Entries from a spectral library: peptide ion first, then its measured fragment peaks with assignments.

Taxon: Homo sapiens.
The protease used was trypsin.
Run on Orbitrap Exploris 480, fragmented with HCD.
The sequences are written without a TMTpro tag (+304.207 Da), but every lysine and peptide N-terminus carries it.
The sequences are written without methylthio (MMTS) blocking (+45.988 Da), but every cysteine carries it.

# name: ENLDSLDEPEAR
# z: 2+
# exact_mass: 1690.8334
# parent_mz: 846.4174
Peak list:
136.076 <79.0>, 137.207 <24.7>, 175.119 <93.9> y1+
185.623 <24.8>, 193.090 <26.8>, 210.247 <24.6>
214.358 <25.5>, 219.467 <26.3>, 226.664 <71.3>
229.130 <37.8> y2-NH3+, 230.171 <84.4>, 236.035 <25.9>
246.157 <84.6> y2+, 249.397 <25.1>, 259.450 <26.2>
278.113 <22.9>, 305.215 <75.3> tag ion, 306.347 <25.5>
392.248 <40.7>, 418.301 <27.0>, 434.256 <48.6> b1+
451.320 <56.6>, 455.222 <28.7> y4-NH3+, 460.250 <31.6>
472.252 <99.8> y4+, 483.628 <27.1>, 497.657 <29.0>
506.291 <32.9>, 601.295 <97.7> y5+, 916.438 <100.0> y8+
1037.088 <28.2>, 1128.774 <28.3>, 1173.456 <28.5>
1283.200 <29.2>, 1317.052 <33.0>, 1536.726 <40.0>
Probability correct: 99%

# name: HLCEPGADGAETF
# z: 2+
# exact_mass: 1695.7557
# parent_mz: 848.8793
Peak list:
110.071 <21.5> imm H, 115.087 <8.8>, 120.081 <29.7> imm F
136.076 <12.8>, 143.696 <6.7>, 155.082 <26.4> int PG
166.086 <41.9> y1+, 172.108 <7.4>, 173.056 <10.3> int DG
175.119 <10.6>, 177.432 <6.6>, 185.092 <12.1>
209.092 <7.9>, 209.832 <5.7>, 213.087 <11.7>
221.641 <8.4>, 226.082 <7.3>, 226.119 <16.2> int PGA
226.664 <17.2>, 230.171 <8.8>, 237.936 <7.4>
238.118 <6.9>, 244.093 <15.2> int GAD, 248.194 <10.2>
262.278 <6.3>, 267.134 <30.7> y2+, 269.126 <6.9>
278.183 <11.0>, 295.140 <12.2>, 304.199 <7.9>
305.214 <34.6> tag ion, 312.694 <7.8>, 323.226 <14.7>
341.146 <53.5> int PGAD, 345.856 <6.9>, 352.680 <7.9>
398.168 <17.2> int PGADG, 403.208 <8.1>, 414.279 <29.7> a1+
417.202 <33.5>, 442.273 <100.0> b1+, 442.727 <10.1>
465.731 <9.7>, 469.205 <7.7> int PGADGA, 485.233 <14.8> b6-H2O++
494.240 <40.4> b6++, 529.757 <6.7> b7++, 548.374 <7.1>
555.358 <49.9> b2+, 564.295 <11.3>, 578.266 <13.6> b8-H2O++
587.272 <19.4> b8++, 606.777 <8.3> b9-H2O++, 615.782 <16.4> b9++
704.354 <42.4> b3+, 753.423 <9.0>, 778.424 <12.8>
805.402 <31.9> a4+, 833.397 <88.0> b4+, 911.826 <7.1>
1149.932 <7.5>, 1396.756 <6.9>
Probability correct: 99%

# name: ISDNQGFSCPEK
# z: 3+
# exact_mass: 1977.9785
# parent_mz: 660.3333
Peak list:
110.071 <13.7>, 120.081 <100.0> imm F, 122.009 <8.3>
136.076 <7.8>, 152.057 <4.6>, 159.092 <3.5>
175.119 <4.4>, 177.102 <9.1> int GF-CO, 195.656 <7.4>
199.108 <15.6> int PE-CO, 203.067 <4.0> int SD, 205.097 <4.1> int GF
209.042 <3.3>, 217.097 <9.5> int FS-H2O, 219.062 <3.7>
226.083 <4.3>, 226.666 <3.9>, 227.103 <7.2> int PE
230.078 <8.3> int DN, 230.171 <15.2>, 232.177 <3.6>
233.180 <4.9>, 235.108 <3.7> int FS, 247.129 <3.7>
274.118 <6.8> int GFS-H2O, 292.129 <4.1> int GFS, 299.100 <3.2> int SDN-H2O
305.215 <21.0> tag ion, 317.110 <6.1> int SDN, 323.225 <4.0>
339.212 <17.1> y3++, 358.699 <5.0>, 367.705 <6.3>
376.217 <4.5>, 388.288 <8.5>, 390.304 <15.6> a1+
410.131 <3.3>, 417.295 <3.5>, 418.299 <67.3> b1+
431.734 <5.2>, 433.273 <4.0>, 451.237 <3.4>
451.320 <47.6> y1+, 451.732 <4.2>, 460.245 <10.8>
487.320 <6.6> b2-H2O+, 505.331 <25.1> b2+, 562.351 <7.0> y2-H2O+
580.362 <33.2> y2+, 602.349 <5.2> b3-H2O+, 620.357 <44.6> b3+
637.384 <5.9>, 677.415 <60.4> y3+, 706.407 <3.2> a4+
734.400 <29.9> b4+, 751.429 <5.6>, 826.414 <9.0> y4+
834.464 <6.1> a5+, 862.459 <12.3> b5+, 902.455 <8.7> b6-NH3+
913.444 <6.3> y5+, 919.481 <25.4> b6+, 1038.555 <3.3>
1164.677 <3.6>
Probability correct: 99%